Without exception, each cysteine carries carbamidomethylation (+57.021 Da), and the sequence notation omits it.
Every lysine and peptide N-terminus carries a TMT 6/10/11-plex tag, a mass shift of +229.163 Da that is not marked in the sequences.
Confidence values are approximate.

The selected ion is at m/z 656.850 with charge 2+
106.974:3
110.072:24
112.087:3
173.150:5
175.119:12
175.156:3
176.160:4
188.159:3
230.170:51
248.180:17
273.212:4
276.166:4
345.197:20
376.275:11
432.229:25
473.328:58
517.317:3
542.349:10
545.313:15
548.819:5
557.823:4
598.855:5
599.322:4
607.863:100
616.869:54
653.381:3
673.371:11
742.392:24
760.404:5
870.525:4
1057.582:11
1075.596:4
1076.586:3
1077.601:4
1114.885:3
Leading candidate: DSIQS[Phospho]PK
How sure: 0.99
Modifications: phosphorylation on S5 | Elemental formula: C48[13C]8H96N11[15N]2O20P | Theoretical neutral mass: 1311.6841 Da | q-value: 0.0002 | Protein: Rab11 family-interacting protein 5 (Rab11fip5, Q8R361)
Fragment annotation: 230.170 [tag ion]; 345.197 [b1]; 376.275 [y1]; 432.229 [b2]; 473.328 [y2]; 517.317 [a3]; 542.349 [y3-H3PO4]; 545.313 [b3]; 607.863 [precursor-H3PO4²⁺]; 673.371 [b4]; 742.392 [b5-H3PO4]; 870.525 [y6-H3PO4]

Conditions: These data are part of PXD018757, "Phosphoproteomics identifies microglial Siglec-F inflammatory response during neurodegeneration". This sample is of Mus musculus origin. Recorded for this sample: method: TMT labelled, phosphopeptide enrichment, LC-MS/MS. The digestion used trypsin. Peptides were fragmented with HCD.